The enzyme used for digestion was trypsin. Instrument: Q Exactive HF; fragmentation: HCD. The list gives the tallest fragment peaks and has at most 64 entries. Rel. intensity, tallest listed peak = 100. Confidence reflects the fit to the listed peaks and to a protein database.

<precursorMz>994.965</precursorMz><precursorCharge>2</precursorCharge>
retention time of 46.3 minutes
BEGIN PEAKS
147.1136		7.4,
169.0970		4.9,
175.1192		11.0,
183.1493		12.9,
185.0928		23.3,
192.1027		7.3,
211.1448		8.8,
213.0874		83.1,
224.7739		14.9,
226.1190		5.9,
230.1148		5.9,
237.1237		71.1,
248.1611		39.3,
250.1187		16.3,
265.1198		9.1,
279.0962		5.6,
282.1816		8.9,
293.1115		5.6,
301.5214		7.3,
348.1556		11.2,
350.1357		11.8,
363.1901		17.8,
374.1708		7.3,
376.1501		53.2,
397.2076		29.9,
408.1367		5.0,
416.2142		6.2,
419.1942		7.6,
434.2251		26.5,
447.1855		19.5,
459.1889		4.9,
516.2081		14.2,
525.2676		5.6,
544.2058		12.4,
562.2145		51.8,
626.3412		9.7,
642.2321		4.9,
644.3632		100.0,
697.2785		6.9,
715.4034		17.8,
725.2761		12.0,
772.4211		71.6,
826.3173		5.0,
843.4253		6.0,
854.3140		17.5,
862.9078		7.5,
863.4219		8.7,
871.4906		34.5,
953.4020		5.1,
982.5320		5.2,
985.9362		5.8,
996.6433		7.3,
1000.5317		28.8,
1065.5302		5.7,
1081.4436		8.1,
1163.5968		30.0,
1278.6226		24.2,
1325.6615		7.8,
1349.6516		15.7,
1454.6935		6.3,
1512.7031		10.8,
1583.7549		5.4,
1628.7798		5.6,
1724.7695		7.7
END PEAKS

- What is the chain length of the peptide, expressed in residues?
  18 residues long.

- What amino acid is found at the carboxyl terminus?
  It is lysine (K).

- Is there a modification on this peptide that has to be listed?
  No modification to report.

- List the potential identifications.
  TYPDYADYEVGAPIADTK - 0.99

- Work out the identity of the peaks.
  147.1136 -> y1 | 169.0970 -> AP internal | 183.1493 -> PI-CO internal | 185.0928 -> PD-CO internal | 211.1448 -> PI internal | 213.0874 -> PD internal | 226.1190 -> GAP internal | 237.1237 -> a2 | 248.1611 -> y2 | 265.1198 -> b2 | 279.0962 -> DY internal | 282.1816 -> API internal | 293.1115 -> YE internal | 350.1357 -> DYA internal | 363.1901 -> y3 | 376.1501 -> YPD internal | 397.2076 -> PIAD internal | 416.2142 -> y4-H2O | 434.2251 -> y4 | 447.1855 -> PDYA internal | 459.1889 -> b4-H2O | 562.2145 -> PDYAD internal | 644.3632 -> y6 | 715.4034 -> y7 | 725.2761 -> PDYADY internal | 772.4211 -> y8 | 826.3173 -> b7 | 862.9078 -> y16^2 | 871.4906 -> y9 | 982.5320 -> y10-H2O | 1000.5317 -> y10 | 1163.5968 -> y11 | 1278.6226 -> y12 | 1349.6516 -> y13

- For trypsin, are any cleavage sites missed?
  Count: 0.

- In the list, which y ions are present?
  y1, y2, y3, y4, y6, y7, y8, y9, y10, y11, y12, y13 and y16.

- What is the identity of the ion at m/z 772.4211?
  The signal at m/z 772.4211 is annotated y8: the last 8 residues (GAPIADTK), charge 1+.

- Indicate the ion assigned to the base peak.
  What appears at m/z 644.3632 is y6, namely the last 6 residues (PIADTK), charge 1+.